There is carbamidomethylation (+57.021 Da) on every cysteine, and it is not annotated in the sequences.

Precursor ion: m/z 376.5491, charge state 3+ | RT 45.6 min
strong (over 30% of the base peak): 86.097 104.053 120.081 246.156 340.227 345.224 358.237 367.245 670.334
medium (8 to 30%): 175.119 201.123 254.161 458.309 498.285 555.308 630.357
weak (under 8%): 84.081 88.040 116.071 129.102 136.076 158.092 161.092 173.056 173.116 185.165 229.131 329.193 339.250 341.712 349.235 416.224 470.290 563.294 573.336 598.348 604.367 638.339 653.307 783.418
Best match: RPLMGDIVAR
Conf.: high, 99%
PTMs: none; Formula: C48H86N16O13S; Calculated monoisotopic mass: 1126.6281 Da; Precursor mass error: -2.3 ppm; Matched intensity: 67%; Backbone bonds with an ion: 8 of 9; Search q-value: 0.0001; Order not shown by the fragments: R1-P2
Assignments: 175.119 -> y1, 246.156 -> y2, 345.224 -> y3, 173.116 -> y3(2+), 458.309 -> y4, 573.336 -> y5, 630.357 -> y6, 254.161 -> b2, 367.245 -> b3, 498.285 -> b4, 555.308 -> b5, 670.334 -> b6, 783.418 -> b7, 158.092 -> y1-NH3, 229.131 -> y2-NH3, 349.235 -> b3-H2O, 653.307 -> b6-NH3, 339.250 -> a3, 470.290 -> a4, 173.056 -> internal GD, 86.097 -> imm(L/I), 88.040 -> imm(D), 104.053 -> imm(M)

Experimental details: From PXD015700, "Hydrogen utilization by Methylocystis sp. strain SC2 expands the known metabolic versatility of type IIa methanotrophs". Organism(s): Methylocystis hydrogenophila. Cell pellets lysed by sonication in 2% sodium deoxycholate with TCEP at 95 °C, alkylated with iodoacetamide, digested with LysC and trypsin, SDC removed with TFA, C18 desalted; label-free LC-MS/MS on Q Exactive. Conditions of this sample: strain: SC2; material: cells. Digestion was done with trypsin. Data acquired on Q Exactive.